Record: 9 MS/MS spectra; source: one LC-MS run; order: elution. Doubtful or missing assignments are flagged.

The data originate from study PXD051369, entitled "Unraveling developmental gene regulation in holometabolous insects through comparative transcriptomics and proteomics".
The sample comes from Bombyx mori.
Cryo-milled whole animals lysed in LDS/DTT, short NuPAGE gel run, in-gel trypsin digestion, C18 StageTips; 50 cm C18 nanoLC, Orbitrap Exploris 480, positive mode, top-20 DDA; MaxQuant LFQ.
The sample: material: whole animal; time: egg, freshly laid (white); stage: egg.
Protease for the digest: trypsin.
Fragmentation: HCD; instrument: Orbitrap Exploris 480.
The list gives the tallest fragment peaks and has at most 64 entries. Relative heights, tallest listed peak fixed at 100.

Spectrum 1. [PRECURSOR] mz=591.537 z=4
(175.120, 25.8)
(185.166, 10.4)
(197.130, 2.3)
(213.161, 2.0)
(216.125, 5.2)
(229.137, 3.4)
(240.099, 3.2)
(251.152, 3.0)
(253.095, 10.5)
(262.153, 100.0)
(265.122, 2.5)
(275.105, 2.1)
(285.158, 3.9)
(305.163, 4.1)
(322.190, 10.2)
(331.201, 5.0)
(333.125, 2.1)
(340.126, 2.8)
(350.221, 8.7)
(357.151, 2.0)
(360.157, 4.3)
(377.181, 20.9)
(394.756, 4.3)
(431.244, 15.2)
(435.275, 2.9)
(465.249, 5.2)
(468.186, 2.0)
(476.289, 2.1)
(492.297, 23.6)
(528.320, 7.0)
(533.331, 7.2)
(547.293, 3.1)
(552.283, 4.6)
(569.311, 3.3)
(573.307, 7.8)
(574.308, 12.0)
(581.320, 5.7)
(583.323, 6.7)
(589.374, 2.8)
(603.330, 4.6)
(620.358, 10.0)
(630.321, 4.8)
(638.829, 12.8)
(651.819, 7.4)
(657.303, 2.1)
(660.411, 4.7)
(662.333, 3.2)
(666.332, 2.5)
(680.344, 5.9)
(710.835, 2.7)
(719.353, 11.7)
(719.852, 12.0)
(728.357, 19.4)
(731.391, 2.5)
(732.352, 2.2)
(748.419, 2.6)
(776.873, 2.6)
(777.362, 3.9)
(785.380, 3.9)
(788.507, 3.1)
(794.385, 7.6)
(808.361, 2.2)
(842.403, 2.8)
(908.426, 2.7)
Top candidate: IIHDSQN[+0.9840]NYDREQQQGLFR with an M+1 precursor - tentative; alternatively IIHDSQNN[+0.9840]YDREQQQGLFR with an M+1 precursor - speculative; alternatively IIHDSQ[+0.9840]NNYDREQQQGLFR with an M+1 precursor - speculative
Taxon: Bombyx mori
Explained peaks for the leading candidate: 175.12 = y1, 492.30 = y4, 638.83 = y10^2+, 322.19 = y2, 620.36 = y5, 581.32 = y9^2+, 630.32 = y10-NH3^2+, 603.33 = y5-NH3, 305.16 = y2-NH3, 435.28 = y3, 340.13 = internal-HDS, 748.42 = y6, 731.39 = y6-NH3, 468.19 = internal-HDSQ

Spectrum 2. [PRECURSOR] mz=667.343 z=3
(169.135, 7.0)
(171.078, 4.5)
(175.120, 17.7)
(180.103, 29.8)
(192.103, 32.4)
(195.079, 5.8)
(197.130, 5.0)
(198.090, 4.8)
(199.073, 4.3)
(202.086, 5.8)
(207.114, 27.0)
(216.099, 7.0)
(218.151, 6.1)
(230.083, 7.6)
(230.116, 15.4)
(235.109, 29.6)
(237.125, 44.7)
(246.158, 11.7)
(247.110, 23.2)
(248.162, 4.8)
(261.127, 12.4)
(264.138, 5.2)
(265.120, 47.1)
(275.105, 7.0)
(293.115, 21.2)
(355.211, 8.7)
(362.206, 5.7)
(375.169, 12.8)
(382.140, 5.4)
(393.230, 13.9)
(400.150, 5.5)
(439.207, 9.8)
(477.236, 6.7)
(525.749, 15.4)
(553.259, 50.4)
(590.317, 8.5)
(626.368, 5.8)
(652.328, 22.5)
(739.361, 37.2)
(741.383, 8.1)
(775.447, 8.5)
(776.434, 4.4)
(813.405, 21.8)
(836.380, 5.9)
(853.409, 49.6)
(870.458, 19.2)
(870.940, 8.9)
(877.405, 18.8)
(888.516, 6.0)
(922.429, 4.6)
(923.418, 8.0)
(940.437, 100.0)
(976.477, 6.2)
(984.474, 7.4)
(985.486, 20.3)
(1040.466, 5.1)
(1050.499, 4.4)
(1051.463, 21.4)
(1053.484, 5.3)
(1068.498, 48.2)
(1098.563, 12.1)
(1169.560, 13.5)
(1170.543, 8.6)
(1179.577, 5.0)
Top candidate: IM[+15.9949]STEDKQYLK[+57.0215]LDNTK - tentative
Explained peaks: 870.46 = y14^2+, 230.12 = y4-H2O^2+, 261.13 = b2, 775.45 = y6, 590.32 = y5, 477.24 = y4, 888.52 = y7, 362.21 = y3, 197.13 = b2-CH4SO, 248.16 = y2

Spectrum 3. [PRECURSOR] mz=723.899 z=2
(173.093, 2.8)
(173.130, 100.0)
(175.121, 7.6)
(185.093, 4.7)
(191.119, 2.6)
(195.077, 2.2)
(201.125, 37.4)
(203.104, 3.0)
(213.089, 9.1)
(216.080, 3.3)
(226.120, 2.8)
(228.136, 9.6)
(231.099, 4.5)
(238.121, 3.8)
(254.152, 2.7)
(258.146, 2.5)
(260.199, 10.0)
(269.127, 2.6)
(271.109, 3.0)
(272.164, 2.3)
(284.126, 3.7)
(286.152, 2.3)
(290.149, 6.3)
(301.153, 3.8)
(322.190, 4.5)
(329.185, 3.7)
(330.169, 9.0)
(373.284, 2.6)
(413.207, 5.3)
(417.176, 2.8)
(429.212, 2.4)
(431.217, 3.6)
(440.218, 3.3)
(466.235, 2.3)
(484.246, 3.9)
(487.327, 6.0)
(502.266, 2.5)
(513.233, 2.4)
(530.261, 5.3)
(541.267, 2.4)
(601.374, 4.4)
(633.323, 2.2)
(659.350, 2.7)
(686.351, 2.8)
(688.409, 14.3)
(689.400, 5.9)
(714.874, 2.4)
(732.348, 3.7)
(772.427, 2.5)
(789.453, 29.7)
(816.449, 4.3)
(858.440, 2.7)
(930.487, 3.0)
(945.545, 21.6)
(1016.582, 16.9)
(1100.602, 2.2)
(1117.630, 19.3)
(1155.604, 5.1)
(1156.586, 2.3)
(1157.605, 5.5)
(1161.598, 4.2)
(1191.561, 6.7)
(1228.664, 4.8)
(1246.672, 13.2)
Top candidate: SIETAK[+27.9949]TSNNIIK - good
Modifications: formylation on K6 | Theoretical neutral mass: 1445.7726 Da | Explained intensity: 73% | Cleavages seen: 10 of 12 | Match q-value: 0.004
Explained peaks: 173.13 = a2, 201.13 = b2, 789.45 = y7, 945.55 = y8, 1117.63 = y10, 1016.58 = y9, 688.41 = y6, 1246.67 = y11, 260.20 = y2, 228.14 = internal-AK[+27.9949], 213.09 = internal-ET-H2O, 330.17 = b3, 487.33 = y4, 413.21 = b4-H2O, 1228.66 = y11-H2O, 231.10 = internal-ET, 601.37 = y5, 484.25 = b5-H2O, 329.19 = internal-TAK[+27.9949], 431.22 = b4, 203.10 = internal-ET-CO, 173.09 = internal-TA, 417.18 = internal-TSNN, 373.28 = y3, 772.43 = y7-NH3, 258.15 = internal-K[+27.9949]T, 429.21 = internal-SNNI, 1100.60 = y10-NH3

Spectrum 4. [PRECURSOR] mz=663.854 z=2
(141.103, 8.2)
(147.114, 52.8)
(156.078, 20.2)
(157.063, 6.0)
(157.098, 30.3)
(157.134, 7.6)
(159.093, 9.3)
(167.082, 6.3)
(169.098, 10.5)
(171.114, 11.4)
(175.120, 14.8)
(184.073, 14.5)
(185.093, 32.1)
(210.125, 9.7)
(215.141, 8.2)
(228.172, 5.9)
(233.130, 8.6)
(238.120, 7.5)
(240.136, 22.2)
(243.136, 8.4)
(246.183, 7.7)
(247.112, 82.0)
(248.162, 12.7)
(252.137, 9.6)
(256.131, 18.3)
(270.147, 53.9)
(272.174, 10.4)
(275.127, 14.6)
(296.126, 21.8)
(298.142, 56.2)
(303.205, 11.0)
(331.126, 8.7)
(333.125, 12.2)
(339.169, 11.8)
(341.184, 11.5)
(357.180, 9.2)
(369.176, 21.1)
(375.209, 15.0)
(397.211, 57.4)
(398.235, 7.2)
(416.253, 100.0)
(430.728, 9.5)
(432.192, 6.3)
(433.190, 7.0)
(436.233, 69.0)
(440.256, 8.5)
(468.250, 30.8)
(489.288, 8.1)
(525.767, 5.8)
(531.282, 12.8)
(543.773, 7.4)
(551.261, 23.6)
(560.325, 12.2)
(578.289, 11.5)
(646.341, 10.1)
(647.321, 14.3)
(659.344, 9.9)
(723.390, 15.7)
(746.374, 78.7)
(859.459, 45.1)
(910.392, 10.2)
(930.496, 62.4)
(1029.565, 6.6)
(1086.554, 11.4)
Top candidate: D[-18.0106]SLVAISQDPATK - tentative; alternatively DS[-18.0106]LVAISQDPATK - speculative
Explained peaks for the leading candidate: 416.25 = y4, 746.37 = y7, 930.50 = y9, 397.21 = b4, 298.14 = b3, 270.15 = a3, 147.11 = y1, 859.46 = y8, 468.25 = b5, 531.28 = y5, 248.16 = y2, 171.11 = internal-VA, 169.10 = internal-PA, 659.34 = y6, 331.13 = internal-SQD, 440.26 = a5, 141.10 = internal-PA-CO, 1029.57 = y10, 157.06 = a2

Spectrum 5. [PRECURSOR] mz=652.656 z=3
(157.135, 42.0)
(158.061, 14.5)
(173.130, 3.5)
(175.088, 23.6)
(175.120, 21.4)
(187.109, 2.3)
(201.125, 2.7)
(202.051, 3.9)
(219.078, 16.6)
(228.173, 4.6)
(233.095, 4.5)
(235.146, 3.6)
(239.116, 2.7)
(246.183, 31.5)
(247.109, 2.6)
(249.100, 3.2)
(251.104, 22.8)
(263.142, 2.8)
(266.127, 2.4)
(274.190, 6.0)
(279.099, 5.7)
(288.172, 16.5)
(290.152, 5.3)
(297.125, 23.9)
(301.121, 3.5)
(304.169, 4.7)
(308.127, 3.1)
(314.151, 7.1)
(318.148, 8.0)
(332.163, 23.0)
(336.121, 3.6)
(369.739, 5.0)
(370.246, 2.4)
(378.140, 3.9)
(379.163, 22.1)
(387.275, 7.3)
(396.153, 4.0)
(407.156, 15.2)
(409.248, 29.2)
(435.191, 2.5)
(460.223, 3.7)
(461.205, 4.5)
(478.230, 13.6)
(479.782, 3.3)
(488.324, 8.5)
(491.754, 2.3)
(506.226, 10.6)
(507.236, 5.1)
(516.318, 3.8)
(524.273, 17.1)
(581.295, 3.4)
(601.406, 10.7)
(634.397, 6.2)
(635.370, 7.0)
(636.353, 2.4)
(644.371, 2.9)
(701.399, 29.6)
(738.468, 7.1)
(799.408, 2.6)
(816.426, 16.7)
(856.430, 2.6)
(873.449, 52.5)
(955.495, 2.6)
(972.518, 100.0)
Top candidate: EEHTVATDDGYHLTVLR - good
Modifications: none | Theoretical neutral mass: 1954.9385 Da | Explained intensity: 11% | Cleavages seen: 8 of 16 | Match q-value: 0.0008 | Taxon: Bombyx mori
Explained peaks: 175.12 = y1, 601.41 = y5, 488.32 = y4, 387.28 = y3, 738.47 = y6, 369.74 = y6^2+, 396.15 = b3, 378.14 = b3-H2O, 479.78 = y8^2+, 249.10 = b4^2+, 370.25 = y3-NH3

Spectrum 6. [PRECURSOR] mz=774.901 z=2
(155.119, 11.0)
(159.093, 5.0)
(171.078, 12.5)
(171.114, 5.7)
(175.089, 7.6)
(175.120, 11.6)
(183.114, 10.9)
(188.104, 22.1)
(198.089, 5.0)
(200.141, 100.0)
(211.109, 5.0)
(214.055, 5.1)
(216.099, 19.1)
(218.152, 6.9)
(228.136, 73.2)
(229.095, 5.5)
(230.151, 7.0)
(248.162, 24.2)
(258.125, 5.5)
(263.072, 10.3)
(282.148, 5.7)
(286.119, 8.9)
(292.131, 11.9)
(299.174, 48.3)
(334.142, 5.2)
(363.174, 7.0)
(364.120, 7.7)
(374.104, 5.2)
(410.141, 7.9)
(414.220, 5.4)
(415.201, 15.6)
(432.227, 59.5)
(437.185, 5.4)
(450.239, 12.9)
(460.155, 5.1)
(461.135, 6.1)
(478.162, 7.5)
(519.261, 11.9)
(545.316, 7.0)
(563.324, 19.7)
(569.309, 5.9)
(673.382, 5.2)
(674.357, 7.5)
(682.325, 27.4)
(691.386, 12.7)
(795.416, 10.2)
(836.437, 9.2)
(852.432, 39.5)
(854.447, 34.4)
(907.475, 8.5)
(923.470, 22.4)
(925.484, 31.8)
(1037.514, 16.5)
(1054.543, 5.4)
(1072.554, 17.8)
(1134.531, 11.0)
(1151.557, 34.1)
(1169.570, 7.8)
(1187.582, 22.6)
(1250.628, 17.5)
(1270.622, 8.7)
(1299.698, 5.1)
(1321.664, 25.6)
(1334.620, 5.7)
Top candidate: NIAVNNAGLYN[-17.0265]GFAK - fair
Explained peaks: 200.14 = a2, 228.14 = b2, 299.17 = b3, 852.43 = y8, 1151.56 = y11, 682.33 = y6, 1321.66 = y13, 923.47 = y9, 1250.63 = y12, 1037.51 = y10, 519.26 = y5, 1134.53 = y11-NH3, 795.42 = y7, 218.15 = y2, 282.15 = b3-NH3, 171.11 = internal-AV, 229.10 = internal-NN, 211.11 = b2-NH3

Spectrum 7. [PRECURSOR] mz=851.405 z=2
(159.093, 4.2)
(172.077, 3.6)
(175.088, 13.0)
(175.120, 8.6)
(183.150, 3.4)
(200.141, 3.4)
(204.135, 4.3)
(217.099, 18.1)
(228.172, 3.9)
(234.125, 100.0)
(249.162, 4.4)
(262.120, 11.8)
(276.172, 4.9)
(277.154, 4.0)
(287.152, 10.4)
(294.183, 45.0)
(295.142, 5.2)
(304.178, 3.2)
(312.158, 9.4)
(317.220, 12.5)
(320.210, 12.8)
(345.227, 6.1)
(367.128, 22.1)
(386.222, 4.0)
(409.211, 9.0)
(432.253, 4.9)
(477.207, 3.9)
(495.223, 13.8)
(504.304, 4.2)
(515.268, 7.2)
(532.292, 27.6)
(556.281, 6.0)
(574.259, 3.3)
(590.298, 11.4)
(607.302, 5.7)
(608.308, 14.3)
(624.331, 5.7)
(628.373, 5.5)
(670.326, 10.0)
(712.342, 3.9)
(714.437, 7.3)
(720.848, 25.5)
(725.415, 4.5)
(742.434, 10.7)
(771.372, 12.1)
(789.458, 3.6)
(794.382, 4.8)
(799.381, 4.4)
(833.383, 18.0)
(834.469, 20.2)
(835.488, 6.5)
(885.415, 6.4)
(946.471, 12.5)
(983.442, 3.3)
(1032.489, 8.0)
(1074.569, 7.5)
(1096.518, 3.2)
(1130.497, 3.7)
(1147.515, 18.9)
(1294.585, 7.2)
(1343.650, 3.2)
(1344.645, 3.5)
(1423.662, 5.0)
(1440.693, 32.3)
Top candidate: NFPD[-18.0106]GDKLYNFDFK - tentative; alternatively NFPDGD[-18.0106]KLYNFDFK - tentative
Explained peaks for the leading candidate: 234.13 = a2, 294.18 = y2, 1440.69 = y12, 720.85 = y12^2+, 367.13 = internal-PD[-18.0106]GD, 833.38 = y6, 608.31 = internal-PD[-18.0106]GDKL, 495.22 = internal-PD[-18.0106]GDK, 946.47 = y7, 262.12 = b2, 670.33 = y5, 409.21 = y3, 1032.49 = b9, 1074.57 = y8, 556.28 = y4, 1423.66 = y12-NH3, 276.17 = y2-H2O, 794.38 = y13^2+, 277.15 = y2-NH3, 712.34 = y12-NH3^2+, 1344.65 = y11 iso1, 1343.65 = y11

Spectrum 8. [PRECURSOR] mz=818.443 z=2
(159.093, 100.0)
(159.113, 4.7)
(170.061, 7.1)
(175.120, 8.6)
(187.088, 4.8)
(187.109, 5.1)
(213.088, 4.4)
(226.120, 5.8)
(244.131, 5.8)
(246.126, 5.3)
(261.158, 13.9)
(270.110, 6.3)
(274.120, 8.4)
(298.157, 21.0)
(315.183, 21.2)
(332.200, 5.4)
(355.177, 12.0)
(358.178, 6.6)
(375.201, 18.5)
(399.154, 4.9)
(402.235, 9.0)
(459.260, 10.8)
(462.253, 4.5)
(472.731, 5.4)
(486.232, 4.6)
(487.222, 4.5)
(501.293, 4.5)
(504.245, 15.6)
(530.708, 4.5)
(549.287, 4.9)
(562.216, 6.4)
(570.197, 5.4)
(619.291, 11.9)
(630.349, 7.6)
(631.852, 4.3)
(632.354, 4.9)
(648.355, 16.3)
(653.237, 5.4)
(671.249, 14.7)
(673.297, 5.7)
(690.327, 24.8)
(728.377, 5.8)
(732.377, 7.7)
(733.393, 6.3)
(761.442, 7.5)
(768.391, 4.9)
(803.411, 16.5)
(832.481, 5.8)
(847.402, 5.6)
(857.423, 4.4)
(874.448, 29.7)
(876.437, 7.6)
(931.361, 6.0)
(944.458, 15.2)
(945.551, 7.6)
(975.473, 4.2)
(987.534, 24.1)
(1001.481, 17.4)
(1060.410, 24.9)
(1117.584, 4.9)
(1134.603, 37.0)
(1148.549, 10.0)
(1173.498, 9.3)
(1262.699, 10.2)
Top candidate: VSWKFIALWENNK with an M+1 precursor - firm
Modifications: none | Theoretical neutral mass: 1633.8617 Da | Explained intensity: 62% | Cleavages seen: 10 of 12 | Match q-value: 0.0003
Explained peaks: 159.09 = immonium W, 1134.60 = y9, 874.45 = y7, 690.33 = y5, 987.53 = y8, 315.18 = internal-WK, 375.20 = y3, 803.41 = y6, 648.36 = b5, 504.25 = y4, 261.16 = y2, 355.18 = b3-H2O, 1262.70 = y10, 274.12 = internal-SW, 630.35 = b5-H2O, 761.44 = b6, 358.18 = y3-NH3, 832.48 = b7, 244.13 = y2-NH3, 673.30 = y5-NH3, 332.20 = internal-FIA, 246.13 = internal-SW-CO, 187.11 = b2, 632.35 = y10^2+ iso1, 1117.58 = y9-NH3, 549.29 = internal-SWKF, 159.11 = a2, 486.23 = y4-H2O, 462.25 = internal-WKF, 487.22 = y4-NH3, 857.42 = y7-NH3, 631.85 = y10^2+

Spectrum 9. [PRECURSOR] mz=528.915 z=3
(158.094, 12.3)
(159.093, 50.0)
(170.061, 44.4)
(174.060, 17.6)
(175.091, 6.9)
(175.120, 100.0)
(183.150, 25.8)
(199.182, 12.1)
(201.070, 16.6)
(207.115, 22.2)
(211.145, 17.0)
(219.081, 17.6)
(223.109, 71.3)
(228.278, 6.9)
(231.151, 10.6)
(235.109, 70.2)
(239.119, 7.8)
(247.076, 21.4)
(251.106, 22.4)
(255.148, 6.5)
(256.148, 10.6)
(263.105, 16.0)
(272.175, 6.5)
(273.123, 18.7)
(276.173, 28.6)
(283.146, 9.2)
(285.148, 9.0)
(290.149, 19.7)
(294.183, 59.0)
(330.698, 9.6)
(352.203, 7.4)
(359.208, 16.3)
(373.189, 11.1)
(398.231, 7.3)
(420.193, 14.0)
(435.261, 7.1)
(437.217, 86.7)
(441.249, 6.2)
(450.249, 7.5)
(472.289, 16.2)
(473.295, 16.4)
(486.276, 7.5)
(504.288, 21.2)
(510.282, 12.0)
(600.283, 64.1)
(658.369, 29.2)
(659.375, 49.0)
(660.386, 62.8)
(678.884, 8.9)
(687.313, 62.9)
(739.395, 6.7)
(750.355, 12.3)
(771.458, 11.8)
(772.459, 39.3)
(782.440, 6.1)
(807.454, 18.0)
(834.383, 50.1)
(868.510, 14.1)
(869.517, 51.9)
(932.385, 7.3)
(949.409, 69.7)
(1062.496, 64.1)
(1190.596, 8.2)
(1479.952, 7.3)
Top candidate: MDFKIDFSYFDR with an M+1 precursor - firm
Modifications: none | Theoretical neutral mass: 1582.7126 Da | Explained intensity: 40% | Cleavages seen: 10 of 11 | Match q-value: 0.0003
Explained peaks: 175.12 = y1, 437.22 = y3, 949.41 = y7, 600.28 = y4, 1062.50 = y8, 687.31 = y5, 834.38 = y6, 247.08 = b2, 504.29 = internal-DFKI, 290.15 = y2, 273.12 = y2-NH3, 219.08 = a2, 420.19 = y3-NH3, 158.09 = y1-NH3, 750.36 = b6, 1190.60 = y9, 932.39 = y7-NH3